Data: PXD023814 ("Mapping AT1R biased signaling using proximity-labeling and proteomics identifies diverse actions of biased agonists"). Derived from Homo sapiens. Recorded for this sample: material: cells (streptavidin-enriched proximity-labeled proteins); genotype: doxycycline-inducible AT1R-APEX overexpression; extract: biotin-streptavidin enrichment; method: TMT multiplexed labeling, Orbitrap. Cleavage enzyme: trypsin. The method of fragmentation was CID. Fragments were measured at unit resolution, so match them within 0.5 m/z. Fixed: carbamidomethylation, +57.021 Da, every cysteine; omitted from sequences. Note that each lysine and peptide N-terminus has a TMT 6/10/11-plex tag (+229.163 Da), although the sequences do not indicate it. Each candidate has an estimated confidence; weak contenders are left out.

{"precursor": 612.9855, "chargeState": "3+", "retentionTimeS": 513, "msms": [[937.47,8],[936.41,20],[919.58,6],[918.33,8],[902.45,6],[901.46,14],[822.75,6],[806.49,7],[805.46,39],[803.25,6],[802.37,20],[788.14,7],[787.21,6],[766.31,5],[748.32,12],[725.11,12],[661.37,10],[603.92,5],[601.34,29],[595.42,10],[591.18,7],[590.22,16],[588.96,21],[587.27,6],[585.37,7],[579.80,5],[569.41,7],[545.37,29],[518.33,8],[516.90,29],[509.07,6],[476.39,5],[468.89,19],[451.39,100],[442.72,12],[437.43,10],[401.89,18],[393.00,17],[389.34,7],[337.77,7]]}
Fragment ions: 451.39: b7 2+; 805.46: y8; 516.90: b8 2+; 545.37: b9 2+; 588.96: b10 2+; 936.41: y9; 802.37: b6; 468.89: y9 2+; 401.89: b6 2+; 590.22: y5; 901.46: b7; 748.32: y7; 725.11: b13 2+; 661.37: y6; 937.47: y9 iso1; 518.33: y10 2+; 806.49: y8 iso1; 389.34: y3; 591.18: y5 iso1; 587.27: b4; 902.45: b7 iso1; 803.25: b6 iso1; 579.80: b10-H2O 2+; 766.31: b14-H2O 2+; 476.39: y4
Best hit: ATANSQVMGSANSTLR - almost certain
Mods: only the fixed ones; Formula: C71[13C]4H130N23[15N]O27S; Error: -0.9 ppm; Matched intensity: 75%; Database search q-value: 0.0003; Taxon: Homo sapiens; Measured neutral mass: 1835.935 Da; Order not fixed by the main ion series: A1-N4, S5-Q6, T14-R16